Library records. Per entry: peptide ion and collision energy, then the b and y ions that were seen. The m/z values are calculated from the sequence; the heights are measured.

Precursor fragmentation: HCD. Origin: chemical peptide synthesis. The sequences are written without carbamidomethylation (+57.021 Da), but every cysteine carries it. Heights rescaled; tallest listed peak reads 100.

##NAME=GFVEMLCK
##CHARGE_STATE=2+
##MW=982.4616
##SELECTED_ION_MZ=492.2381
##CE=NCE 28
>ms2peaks
680.311 <100> [y5]
779.379 <89> [y6]
205.097 <63> [b2]
551.268 <49> [y4]
307.143 <29> [y2]
390.193 <18> [y6++]
420.228 <18> [y3]
304.166 <14> [b3]
147.113 <6> [y1]
433.208 <3> [b4]
463.727 <2> [y7++]
564.249 <1> [b5]
677.333 <1> [b6]
340.659 <1> [y5++]
276.138 <1> [y4++]
837.363 <1> [b7]
END

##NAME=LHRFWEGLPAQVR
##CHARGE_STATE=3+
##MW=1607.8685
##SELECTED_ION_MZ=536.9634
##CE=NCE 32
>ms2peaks
570.336 <100> [y5]
285.672 <38> [y5++]
463.735 <32> [b7++]
926.463 <30> [b7]
473.283 <17> [y4]
520.277 <12> [b8++]
740.441 <12> [y7]
1039.547 <11> [b8]
679.870 <8> [y11++]
748.399 <8> [y12++]
435.224 <7> [b6++]
402.246 <6> [y3]
869.442 <5> [b6]
175.119 <5> [y1]
251.150 <4> [b2]
370.703 <4> [b5++]
554.320 <3> [b4]
407.251 <2> [b3]
683.420 <2> [y6]
274.187 <2> [y2]
342.214 <1> [y6++]
END

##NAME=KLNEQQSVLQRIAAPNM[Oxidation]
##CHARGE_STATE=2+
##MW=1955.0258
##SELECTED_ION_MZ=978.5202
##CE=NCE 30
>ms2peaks
377.149 <100> [y3]
448.186 <26> [y4]
790.449 <26> [b14++]
1029.551 <14> [y9]
1215.651 <12> [y11]
754.931 <12> [b13++]
280.096 <12> [y2]
895.997 <11> [b16++]
916.467 <8> [y8]
788.408 <8> [y7]
485.272 <7> [b4]
927.489 <7> [b8]
356.229 <6> [b3]
741.389 <6> [b6]
166.053 <6> [y1]
613.330 <5> [b5]
719.412 <5> [b12++]
242.186 <5> [b2]
1128.619 <5> [y10]
1040.573 <5> [b9]
1343.710 <5> [y12]
662.870 <4> [b11++]
1579.891 <4> [b14]
828.421 <4> [b7]
1508.854 <4> [b13]
1168.632 <3> [b10]
519.223 <3> [y5]
1324.733 <2> [b11]
1437.817 <2> [b12]
1471.769 <2> [y13]
838.976 <2> [b15++]
632.307 <2> [y6]
END

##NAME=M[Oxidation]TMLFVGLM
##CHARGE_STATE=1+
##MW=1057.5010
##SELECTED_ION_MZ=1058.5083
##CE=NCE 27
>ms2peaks
493.215 <100> [b4]
640.283 <95> [b5]
380.131 <65> [b3]
739.352 <49> [b6]
796.373 <34> [b7]
909.457 <26> [b8]
249.090 <12> [b2]
566.301 <8> [y5]
END

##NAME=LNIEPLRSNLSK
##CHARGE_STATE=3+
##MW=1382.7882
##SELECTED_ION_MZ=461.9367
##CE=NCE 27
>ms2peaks
635.859 <100> [y11++]
457.775 <100> [y8++]
578.838 <92> [y10++]
522.296 <38> [y9++]
228.134 <35> [b2]
914.542 <21> [y8]
234.145 <8> [y2]
1043.584 <6> [y9]
147.113 <6> [y1]
462.269 <4> [b8++]
341.218 <2> [b3]
923.531 <2> [b8]
1037.574 <2> [b9]
548.304 <1> [y5]
347.229 <1> [y3]
704.405 <1> [y6]
817.489 <1> [y7]
352.706 <1> [y6++]
519.291 <1> [b9++]
409.248 <1> [y7++]
470.261 <1> [b4]
END

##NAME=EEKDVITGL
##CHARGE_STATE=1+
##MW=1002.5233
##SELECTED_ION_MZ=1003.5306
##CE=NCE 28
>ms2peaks
601.283 <100> [b5]
714.367 <90> [b6]
502.214 <50> [b4]
815.415 <40> [b7]
872.436 <20> [b8]
745.445 <18> [y7]
290.171 <8> [y3]
387.187 <7> [b3]
874.488 <3> [y8]
403.255 <2> [y4]
259.092 <2> [b2]
END